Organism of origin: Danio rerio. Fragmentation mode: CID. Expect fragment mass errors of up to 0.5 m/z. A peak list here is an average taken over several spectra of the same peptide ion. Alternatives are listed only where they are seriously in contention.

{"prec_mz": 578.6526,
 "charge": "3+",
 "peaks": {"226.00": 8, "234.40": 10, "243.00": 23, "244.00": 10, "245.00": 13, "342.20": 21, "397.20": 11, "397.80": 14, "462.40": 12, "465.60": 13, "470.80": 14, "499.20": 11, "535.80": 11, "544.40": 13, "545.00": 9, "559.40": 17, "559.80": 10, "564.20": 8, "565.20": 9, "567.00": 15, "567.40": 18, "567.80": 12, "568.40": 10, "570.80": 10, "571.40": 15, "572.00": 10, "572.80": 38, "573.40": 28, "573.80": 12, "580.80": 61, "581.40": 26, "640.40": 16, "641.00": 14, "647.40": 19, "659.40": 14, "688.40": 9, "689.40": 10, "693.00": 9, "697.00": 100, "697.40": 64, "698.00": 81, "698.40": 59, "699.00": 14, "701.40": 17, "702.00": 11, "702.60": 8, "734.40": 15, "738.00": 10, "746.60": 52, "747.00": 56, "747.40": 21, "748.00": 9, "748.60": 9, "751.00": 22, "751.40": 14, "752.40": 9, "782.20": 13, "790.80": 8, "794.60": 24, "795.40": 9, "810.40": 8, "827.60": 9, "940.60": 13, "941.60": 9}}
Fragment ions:
- 647.40: y6
- 640.40: y11²⁺
- 697.00: y12²⁺ +I
- 746.60: y13²⁺ +V
- 782.20: y14²⁺ +A
- 243.00: b3 +NGA
- 342.20: b4 +V
- 940.60: b9
- 470.80: b9²⁺
- 544.40: b10²⁺ +F
- 701.40: b13²⁺ +SNI
- 751.00: b14²⁺ +V
- 794.60: y7 or b15²⁺
- 810.40: y15²⁺ or b8-NH3
- 572.80: precursor-H2O³⁺
- 941.60: b9 M+1
Shortlist:
1. NGAVIDKELFSNIVSK [secure, 99%]
Elemental formula: C77H128N20O25
Theoretical neutral mass: 1732.9359 Da
Explained intensity: 32%
Stretches of unproven order: N1-G2, D6-L9, S11-I13, S15-K16